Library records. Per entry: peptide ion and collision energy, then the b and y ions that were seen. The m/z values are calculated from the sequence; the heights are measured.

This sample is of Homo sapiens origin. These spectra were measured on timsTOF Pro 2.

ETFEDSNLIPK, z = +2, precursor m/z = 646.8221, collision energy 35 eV
(231.098,728) <b2>
(244.166,867) <y2>
(357.250,54) <y3>
(378.166,331) <b3>
(470.334,175) <y4>
(507.209,470) <b4>
(584.377,180) <y5>
(671.409,144) <y6>
(709.268,367) <b6>
(786.436,355) <y7>
(823.310,175) <b7>
(915.478,999) <y8>
(936.395,217) <b8>
(1062.547,217) <y9>
(1163.594,379) <y10>

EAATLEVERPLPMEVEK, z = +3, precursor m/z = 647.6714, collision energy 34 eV
(201.087,107) <b2>
(272.124,132) <b3>
(276.155,114) <y2>
(366.683,65) <y6^2+>
(373.172,138) <b4>
(375.224,205) <y3>
(423.225,54) <y7^2+>
(486.256,62) <b5>
(504.266,103) <y4>
(549.802,142) <y9^2+>
(605.327,175) <b11^2+>
(614.324,207) <y10^2+>
(615.298,122) <b6>
(635.307,77) <y5>
(663.858,550) <y11^2+>
(714.367,78) <b7>
(719.374,86) <b13^2+>
(728.379,999) <y12^2+>
(732.360,351) <y6>
(784.921,632) <y13^2+>
(835.445,301) <y14^2+>
(845.444,61) <y7>
(870.964,342) <y15^2+>
(906.482,217) <y16^2+>
(942.496,94) <y8>
(999.511,78) <b9>
(1098.598,48) <y9>
(1227.640,12) <y10>
(1326.709,37) <y11>
(1437.741,44) <b13>
(1455.751,24) <y12>

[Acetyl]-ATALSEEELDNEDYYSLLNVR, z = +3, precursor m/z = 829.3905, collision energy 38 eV
(215.103,816) <b2>
(274.187,617) <y2>
(286.140,543) <b3>
(388.230,536) <y3>
(399.224,455) <b4>
(486.256,228) <b5>
(501.314,999) <y4>
(614.398,478) <y5>
(615.298,301) <b6>
(701.430,757) <y6>
(744.341,294) <b7>
(807.394,691) <y13^2+>
(864.494,411) <y7>
(873.384,360) <b8>
(986.468,353) <b9>
(1027.557,470) <y8>
(1101.495,397) <b10>
(1142.584,316) <y9>
(1271.627,485) <y10>
(1500.697,610) <y12>

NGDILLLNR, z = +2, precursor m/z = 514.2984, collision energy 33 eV
(287.099,757) <b3>
(289.162,284) <y2>
(400.183,410) <b4>
(402.246,205) <y3>
(515.330,999) <y4>
(628.414,698) <y5>
(741.498,519) <y6>
(856.525,259) <y7>
(913.547,105) <y8>